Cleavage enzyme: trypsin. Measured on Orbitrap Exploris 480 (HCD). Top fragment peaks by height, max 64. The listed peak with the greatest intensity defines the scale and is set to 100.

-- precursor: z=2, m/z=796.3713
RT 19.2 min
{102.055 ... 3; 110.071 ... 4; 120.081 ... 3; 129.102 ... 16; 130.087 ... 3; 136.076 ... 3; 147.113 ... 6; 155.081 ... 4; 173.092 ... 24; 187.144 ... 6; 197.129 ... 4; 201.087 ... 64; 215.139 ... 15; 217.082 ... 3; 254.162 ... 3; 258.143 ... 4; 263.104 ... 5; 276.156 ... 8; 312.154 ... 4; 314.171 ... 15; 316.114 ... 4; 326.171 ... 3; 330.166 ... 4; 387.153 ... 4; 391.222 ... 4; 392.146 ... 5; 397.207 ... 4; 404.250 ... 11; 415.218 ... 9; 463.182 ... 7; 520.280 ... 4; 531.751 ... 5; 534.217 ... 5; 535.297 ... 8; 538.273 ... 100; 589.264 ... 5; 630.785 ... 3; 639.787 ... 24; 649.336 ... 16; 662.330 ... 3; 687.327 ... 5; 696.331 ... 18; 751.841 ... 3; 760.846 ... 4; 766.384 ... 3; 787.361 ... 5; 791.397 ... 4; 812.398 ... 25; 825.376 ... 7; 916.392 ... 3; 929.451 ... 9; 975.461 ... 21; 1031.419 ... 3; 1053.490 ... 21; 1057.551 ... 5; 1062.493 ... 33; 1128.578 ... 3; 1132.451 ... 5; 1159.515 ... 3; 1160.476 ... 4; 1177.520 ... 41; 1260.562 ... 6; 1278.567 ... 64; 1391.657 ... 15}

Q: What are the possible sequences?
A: AEITDSYYNMKEK (confident, 99%)

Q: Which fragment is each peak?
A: {"102.055": "immonium E", "129.102": "y1-H2O", "130.087": "y1-NH3", "136.076": "immonium Y", "147.113": "y1", "173.092": "a2", "187.144": "int(IT-CO)", "197.129": "int(IT-H2O)", "201.087": "b2", "215.139": "int(IT)", "217.082": "int(TD)", "258.143": "y2-H2O", "276.156": "y2", "312.154": "int(ITD-H2O)", "314.171": "b3", "330.166": "int(ITD)", "397.207": "b4-H2O", "404.250": "y3", "415.218": "b4", "531.751": "y8(2+)", "589.264": "y9(2+)", "630.785": "y10-H2O(2+)", "639.787": "y10(2+)", "649.336": "y5", "687.327": "y11-H2O(2+)", "696.331": "y11(2+)", "751.841": "y12-H2O(2+)", "760.846": "y12(2+)", "787.361": "parent-H2O(2+)", "812.398": "y6", "975.461": "y7", "1062.493": "y8", "1159.515": "y9-H2O", "1177.520": "y9", "1260.562": "y10-H2O", "1278.567": "y10", "1391.657": "y11"}
Looks chimeric with: FDEAAKYIDPRHE, charge 2, m/z 795.88; its peaks: b2 263.104, b3 392.146, b4 463.182, b5 534.217, y4 538.273, y6 766.384, b7 825.376, y7 929.451, b9 1053.490, y8 1057.551, y9 1128.578